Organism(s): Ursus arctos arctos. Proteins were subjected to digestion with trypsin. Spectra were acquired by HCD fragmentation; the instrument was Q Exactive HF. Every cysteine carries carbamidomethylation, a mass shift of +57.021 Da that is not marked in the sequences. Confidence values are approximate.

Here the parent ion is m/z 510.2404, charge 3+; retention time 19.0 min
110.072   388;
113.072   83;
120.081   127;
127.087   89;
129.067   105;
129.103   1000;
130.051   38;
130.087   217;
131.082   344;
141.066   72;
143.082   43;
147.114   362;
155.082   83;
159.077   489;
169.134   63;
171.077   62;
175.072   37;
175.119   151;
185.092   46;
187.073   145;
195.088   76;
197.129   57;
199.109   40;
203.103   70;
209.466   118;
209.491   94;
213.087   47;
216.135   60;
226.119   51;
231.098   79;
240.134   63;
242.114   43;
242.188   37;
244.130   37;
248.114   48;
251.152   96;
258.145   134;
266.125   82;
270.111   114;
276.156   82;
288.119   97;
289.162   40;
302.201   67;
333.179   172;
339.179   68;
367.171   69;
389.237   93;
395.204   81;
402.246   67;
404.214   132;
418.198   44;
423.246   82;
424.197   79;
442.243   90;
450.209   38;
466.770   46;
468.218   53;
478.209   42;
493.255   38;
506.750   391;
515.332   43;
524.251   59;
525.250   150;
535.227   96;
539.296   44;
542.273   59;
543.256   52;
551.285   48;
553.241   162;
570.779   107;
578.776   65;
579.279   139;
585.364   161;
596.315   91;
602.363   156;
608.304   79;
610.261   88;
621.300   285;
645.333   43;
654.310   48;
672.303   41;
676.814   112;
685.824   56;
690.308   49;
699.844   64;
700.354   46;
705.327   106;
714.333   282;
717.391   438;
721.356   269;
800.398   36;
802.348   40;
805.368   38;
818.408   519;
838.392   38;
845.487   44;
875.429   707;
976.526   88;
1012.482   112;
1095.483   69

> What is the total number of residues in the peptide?
The peptide has 16 residues.

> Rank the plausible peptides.
#1 TGETGAHGPP[+15.9949]GFAGEK - very likely, 90%

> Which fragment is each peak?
{"y1-18": 129.103, "y9": 875.429, "y8": 818.408, "b2": 159.077, "y10(2+)": 506.750, "immonium H": 110.072, "y1": 147.114, "a2": 131.082, "y13(2+)": 621.300, "y15(2+)": 714.333, "y7": 721.356, "y1-17": 130.087, "y3": 333.179, "int(GE)": 187.073, "y2-18": 258.145, "y4": 404.214, "immonium F": 120.081, "b3-18": 270.111, "y14-18(2+)": 676.814, "y10": 1012.482, "y12(2+)": 570.779, "y15-18(2+)": 705.327, "int(GA)": 129.067, "b3": 288.119, "int(GP-28)": 127.087, "int(GP)": 155.082, "int(GAH)": 266.125, "y2": 276.156, "y6": 608.304, "int(ET)": 231.098, "int(HG)": 195.088, "b2-18": 141.066, "int(ET-28)": 203.103, "int(TGAH)": 367.171, "int(P[+15.9949]G)": 171.077, "y11(2+)": 542.273, "y14(2+)": 685.824, "int(PP[+15.9949]GFAG)": 543.256, "y5": 551.285, "int(ET-18)": 213.087, "int(P[+15.9949]G-28)": 143.082, "y8-18": 800.398}

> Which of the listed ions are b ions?
b2 and b3.

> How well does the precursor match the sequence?
The calculated m/z is 510.2391, so the error is +2.6 ppm.

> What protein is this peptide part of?
Collagen type I alpha 2 chain (COL1A2, A0A452S4C6, Ursus americanus), residues 708 to 723 (shared; other genes: 1).

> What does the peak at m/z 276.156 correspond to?
The peak at m/z 276.156 comes from y2, that is, the last 2 residues (EK), charge 1+.